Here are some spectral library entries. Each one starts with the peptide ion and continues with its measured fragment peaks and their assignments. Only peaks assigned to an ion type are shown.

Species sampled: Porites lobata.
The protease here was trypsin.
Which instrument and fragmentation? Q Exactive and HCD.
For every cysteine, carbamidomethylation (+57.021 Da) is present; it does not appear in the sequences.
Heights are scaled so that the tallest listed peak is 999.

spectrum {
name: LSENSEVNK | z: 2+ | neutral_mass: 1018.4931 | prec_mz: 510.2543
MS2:
72.08 Th / 96 "V immonium"
84.04 Th / 48 "E-H2O immonium"
84.08 Th / 46 "K-NH3 immonium"
86.10 Th / 999 "L/I immonium"
102.06 Th / 103 "E immonium"
129.10 Th / 152 "y1-H2O"
130.09 Th / 52 "y1-NH3"
147.11 Th / 119 "y1"
173.13 Th / 186 "a2"
183.11 Th / 41 "b2-H2O"
189.09 Th / 33 "int SE-CO"
199.07 Th / 28 "int SE-H2O"
201.12 Th / 127 "b2"
217.08 Th / 44 "int SE"
244.09 Th / 26 "int EN"
261.16 Th / 115 "y2"
312.16 Th / 27 "b3-H2O"
331.13 Th / 20 "int SEN"
360.22 Th / 43 "y3"
576.30 Th / 43 "y5"
690.34 Th / 69 "y6"
819.39 Th / 91 "y7"
906.42 Th / 124 "y8"
}
Estimated confidence: 0.99

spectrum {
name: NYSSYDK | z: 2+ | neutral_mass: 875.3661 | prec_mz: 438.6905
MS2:
84.08 Th / 223 "K-NH3 immonium"
87.06 Th / 251 "a1"
88.04 Th / 329 "D immonium"
129.10 Th / 546 "y1-H2O"
130.09 Th / 165 "y1-NH3"
136.08 Th / 999 "Y immonium"
147.11 Th / 317 "y1"
244.13 Th / 53 "y2-H2O"
250.12 Th / 767 "a2"
261.09 Th / 145 "b2-NH3"
262.14 Th / 316 "y2"
278.11 Th / 88 "b2"
425.20 Th / 133 "y3"
512.23 Th / 256 "y4"
599.27 Th / 449 "y5"
762.33 Th / 31 "y6"
}
Estimated confidence: 0.99